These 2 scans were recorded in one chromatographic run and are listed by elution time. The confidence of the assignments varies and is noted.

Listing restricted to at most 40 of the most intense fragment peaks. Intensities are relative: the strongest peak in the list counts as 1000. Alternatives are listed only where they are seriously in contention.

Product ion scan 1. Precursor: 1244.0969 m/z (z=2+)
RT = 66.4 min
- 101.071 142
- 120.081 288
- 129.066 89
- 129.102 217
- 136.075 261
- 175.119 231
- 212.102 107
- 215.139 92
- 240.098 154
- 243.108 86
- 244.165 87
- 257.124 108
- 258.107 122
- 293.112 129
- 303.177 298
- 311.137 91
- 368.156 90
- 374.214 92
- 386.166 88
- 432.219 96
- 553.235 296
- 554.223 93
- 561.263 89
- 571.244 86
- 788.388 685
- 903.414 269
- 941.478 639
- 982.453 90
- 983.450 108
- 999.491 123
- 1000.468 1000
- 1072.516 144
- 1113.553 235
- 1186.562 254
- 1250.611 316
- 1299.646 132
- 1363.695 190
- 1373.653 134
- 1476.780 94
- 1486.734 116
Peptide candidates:
1) EQQNAFYEILHLPN[+0.9840]LNEEQR selected as M+1 - fairly confident
Intensity explained: 75%
From protein: Immunoglobulin G-binding protein A (spa, P38507)
Protein's organism: Staphylococcus aureus
Stretches of unproven order: E1-Q2, N4-A5, F6-E8, L15-N16
Marked peaks:
* 175.119 = y1
* 303.177 = y2
* 432.219 = y3
* 561.263 = y4
* 788.388 = y6
* 903.414 = y7
* 1000.468 = y8
* 1113.553 = y9
* 1250.611 = y10
* 1363.695 = y11
* 1476.780 = y12
* 258.107 = b2
* 386.166 = b3
* 571.244 = b5
* 1373.653 = b11
* 1486.734 = b12
* 982.453 = y8-H2O
* 983.450 = y8-NH3
* 240.098 = b2-H2O
* 368.156 = b3-H2O
* 553.235 = b5-H2O
* 554.223 = b5-NH3
* 243.108 = QN internal
* 257.124 = QQ internal
* 293.112 = YE internal
* 311.137 = FY internal
* 101.071 = imm Q
* 120.081 = imm F
* 136.075 = imm Y

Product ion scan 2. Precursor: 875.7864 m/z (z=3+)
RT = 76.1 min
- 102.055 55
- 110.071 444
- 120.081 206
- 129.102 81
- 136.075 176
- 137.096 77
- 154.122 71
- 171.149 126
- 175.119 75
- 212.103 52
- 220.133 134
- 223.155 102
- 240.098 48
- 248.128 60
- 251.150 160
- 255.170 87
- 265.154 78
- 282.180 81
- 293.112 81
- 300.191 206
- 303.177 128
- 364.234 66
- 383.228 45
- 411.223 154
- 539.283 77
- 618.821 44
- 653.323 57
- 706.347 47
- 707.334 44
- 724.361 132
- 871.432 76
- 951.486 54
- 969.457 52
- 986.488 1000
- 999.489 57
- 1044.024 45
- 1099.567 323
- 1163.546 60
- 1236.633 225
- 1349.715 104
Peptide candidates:
1) VVAASTREM[+15.9949]AMLIAQALQ[+0.9840]TIN[+0.9840]YGR - doubtful
2) VVAASTREMAM[+15.9949]LIAQ[+0.9840]ALQTIN[+0.9840]YGR - doubtful
3) VVAASTREM[+15.9949]AMLIAQ[+0.9840]ALQTIN[+0.9840]YGR - doubtful
The peaks do not settle the modification site.
Marked peaks, taking the likeliest candidate:
* 175.119 = y1
* 724.361 = y6
* 1236.633 = y11
* 618.821 = y11++
* 1349.715 = y12
* 1099.567 = y19++
* 1163.546 = b11
* 951.486 = b18++
* 706.347 = y6-H2O
* 707.334 = y6-NH3
* 171.149 = a2
* 102.055 = imm E
* 136.075 = imm Y

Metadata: The sample analysed here came from Homo sapiens. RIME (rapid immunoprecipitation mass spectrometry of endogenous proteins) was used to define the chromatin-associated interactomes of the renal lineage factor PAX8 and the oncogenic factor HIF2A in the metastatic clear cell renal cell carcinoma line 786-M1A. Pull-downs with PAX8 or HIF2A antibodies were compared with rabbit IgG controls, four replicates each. Digestion was done with trypsin. MS instrument: Q Exactive | fragmentation: HCD.